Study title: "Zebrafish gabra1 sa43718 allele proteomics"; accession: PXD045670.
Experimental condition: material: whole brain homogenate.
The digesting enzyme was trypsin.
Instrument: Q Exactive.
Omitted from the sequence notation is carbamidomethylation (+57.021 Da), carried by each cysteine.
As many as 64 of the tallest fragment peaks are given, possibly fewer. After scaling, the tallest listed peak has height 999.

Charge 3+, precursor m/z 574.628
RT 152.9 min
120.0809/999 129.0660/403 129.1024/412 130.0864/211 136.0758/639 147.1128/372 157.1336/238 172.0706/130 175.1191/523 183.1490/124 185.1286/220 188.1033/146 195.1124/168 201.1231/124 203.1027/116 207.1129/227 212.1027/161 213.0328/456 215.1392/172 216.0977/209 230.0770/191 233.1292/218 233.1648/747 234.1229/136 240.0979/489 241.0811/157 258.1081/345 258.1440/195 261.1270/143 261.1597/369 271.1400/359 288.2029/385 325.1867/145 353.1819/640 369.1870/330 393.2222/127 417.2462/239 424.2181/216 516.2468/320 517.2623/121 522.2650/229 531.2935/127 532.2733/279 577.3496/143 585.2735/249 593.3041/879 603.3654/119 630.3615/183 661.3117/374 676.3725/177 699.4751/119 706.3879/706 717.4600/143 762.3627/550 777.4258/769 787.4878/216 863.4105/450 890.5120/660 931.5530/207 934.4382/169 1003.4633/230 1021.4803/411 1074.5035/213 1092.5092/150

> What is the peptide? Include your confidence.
{"IFVGNVASATTEDELR": "confident, 99%"}

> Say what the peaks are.
120.0809,imm(F)
175.1191,y1
233.1648,a2
258.1440,internal VAS
261.1597,b2
271.1400,internal VGN
288.2029,y2
417.2462,b4
531.2935,b5
532.2733,y4
630.3615,b6
661.3117,y5
762.3627,y6
863.4105,y7
1003.4633,y9-H2O
1021.4803,y9
1074.5035,y10-H2O
1092.5092,y10
Likely co-fragmented peptide: EQLAIAEFAR (2+, m/z 574.31): b2 258.1081, y3 393.2222, y4 522.2650, y5 593.3041, y6 706.3879, y7 777.4258, y8 890.5120